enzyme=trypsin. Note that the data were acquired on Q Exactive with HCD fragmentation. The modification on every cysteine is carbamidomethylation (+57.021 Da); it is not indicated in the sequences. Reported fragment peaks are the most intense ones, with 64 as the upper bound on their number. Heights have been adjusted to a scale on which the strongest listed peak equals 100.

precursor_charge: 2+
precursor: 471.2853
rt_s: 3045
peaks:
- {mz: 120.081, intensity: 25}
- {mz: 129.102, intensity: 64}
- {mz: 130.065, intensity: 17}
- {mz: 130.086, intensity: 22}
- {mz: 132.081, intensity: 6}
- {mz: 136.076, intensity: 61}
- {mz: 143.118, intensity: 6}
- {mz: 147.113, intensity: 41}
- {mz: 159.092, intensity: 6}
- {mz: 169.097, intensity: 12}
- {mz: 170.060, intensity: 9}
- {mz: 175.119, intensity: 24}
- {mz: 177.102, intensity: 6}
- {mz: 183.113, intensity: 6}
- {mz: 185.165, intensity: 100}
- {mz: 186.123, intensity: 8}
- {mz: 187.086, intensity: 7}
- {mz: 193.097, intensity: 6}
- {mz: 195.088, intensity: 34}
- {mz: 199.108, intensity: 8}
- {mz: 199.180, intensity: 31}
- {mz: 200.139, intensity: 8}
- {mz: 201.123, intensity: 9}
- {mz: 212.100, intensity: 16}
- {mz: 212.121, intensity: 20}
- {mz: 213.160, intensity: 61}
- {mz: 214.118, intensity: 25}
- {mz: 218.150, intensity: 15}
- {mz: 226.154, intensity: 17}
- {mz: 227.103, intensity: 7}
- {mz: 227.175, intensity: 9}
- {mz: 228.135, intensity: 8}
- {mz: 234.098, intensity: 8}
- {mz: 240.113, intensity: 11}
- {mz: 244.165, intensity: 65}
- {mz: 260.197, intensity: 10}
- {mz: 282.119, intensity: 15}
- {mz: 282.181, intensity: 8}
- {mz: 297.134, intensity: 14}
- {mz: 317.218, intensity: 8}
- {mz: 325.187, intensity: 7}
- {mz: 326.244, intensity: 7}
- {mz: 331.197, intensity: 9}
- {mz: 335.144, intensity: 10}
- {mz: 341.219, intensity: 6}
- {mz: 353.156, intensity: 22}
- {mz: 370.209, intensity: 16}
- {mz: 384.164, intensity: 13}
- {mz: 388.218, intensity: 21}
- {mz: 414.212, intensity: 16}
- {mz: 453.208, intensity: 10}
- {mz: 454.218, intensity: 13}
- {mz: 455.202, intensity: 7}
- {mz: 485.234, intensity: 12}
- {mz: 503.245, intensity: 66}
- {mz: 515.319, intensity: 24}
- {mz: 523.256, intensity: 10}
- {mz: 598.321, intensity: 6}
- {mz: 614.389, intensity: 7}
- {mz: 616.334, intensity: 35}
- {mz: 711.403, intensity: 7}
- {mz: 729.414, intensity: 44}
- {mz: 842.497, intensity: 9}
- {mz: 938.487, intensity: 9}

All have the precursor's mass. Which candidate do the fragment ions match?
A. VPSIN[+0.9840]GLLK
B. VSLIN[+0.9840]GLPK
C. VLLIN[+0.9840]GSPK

C fits best. Matching b and y ions: 3 for A, 3 for B and 10 for C.

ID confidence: 0.99
Ions assigned:
129.102 y1-H2O
130.086 y1-NH3
147.113 y1
185.165 a2
199.180 internal-LL-CO
213.160 b2
226.154 y2-H2O
227.175 internal-LL
244.165 y2
326.244 b3
331.197 y3
370.209 y4-H2O
388.218 y4
485.234 y5-H2O
503.245 y5
598.321 y6-H2O
616.334 y6
711.403 y7-H2O
729.414 y7
842.497 y8